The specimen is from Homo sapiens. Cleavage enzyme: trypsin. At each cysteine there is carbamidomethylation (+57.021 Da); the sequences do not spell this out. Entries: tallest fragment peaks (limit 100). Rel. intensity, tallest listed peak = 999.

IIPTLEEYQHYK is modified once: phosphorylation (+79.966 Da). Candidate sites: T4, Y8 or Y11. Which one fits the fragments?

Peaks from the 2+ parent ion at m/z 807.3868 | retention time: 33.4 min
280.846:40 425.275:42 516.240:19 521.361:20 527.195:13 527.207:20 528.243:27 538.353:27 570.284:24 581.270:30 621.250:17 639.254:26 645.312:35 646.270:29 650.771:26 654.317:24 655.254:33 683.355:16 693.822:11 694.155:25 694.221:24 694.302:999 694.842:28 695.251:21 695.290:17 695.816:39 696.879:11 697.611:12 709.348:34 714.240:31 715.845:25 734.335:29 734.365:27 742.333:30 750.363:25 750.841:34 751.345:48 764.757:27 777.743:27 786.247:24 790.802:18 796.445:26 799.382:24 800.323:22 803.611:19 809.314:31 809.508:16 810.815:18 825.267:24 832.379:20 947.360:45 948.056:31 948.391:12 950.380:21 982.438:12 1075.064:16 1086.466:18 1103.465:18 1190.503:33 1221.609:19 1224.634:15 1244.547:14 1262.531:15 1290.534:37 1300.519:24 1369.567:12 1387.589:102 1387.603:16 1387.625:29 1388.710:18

The site is Y11, and the peptide is written IIPTLEEYQHY(+79.97)K. With the modification on Y11 there is a fit to y3+ at 527.207, y4+ at 655.254 and b10+ at 1224.634; with it on Y8 there is not. Judged by b4+ at 425.275, y4+ at 655.254 and y6+ at 947.360, the fit is to Y11 and not to T4.

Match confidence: very strong
Ions assigned:
527.207 y3+
655.254 y4+
947.360 y6+
1290.534 y9+
1387.589 y10+
694.302 y10++
750.841 y11++
425.275 b4+
538.353 b5+
796.445 b7+
1224.634 b10+
734.335 b11++
1369.567 y10-H2O+
742.333 y11-NH3++
751.345 y11++ isotope